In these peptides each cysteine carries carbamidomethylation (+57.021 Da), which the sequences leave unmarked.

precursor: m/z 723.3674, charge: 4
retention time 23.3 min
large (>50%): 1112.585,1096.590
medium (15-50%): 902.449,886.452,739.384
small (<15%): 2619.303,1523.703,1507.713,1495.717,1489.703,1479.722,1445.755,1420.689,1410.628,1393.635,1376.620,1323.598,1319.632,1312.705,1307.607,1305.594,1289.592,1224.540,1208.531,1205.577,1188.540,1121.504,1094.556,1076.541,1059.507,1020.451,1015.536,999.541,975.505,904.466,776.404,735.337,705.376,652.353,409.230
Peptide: ASISTENFRPNFDVSIP[+15.9949]LFSKDHPR
How sure: 35%
Labelled peaks:
y9+ 1112.585
y6+ 739.384
y7+ 886.452
y3+ 409.230
b19++ 1076.541
y8+ 999.541
b23+ 2619.303
y11+ 1312.705
y5+ 652.353

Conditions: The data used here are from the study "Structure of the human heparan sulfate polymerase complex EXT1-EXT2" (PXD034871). This sample is of Homo sapiens origin. Sample conditions: strain: FreeStyle 293-F; material: purified recombinant protein complex (EXT1-EXT2); genotype: co-expression of N-terminally truncated EXT1 and EXT2 (His-tagged, secreted); extract: in-gel trypsin digest. Peptides were produced with trypsin as the protease. Spectra were acquired on Q Exactive.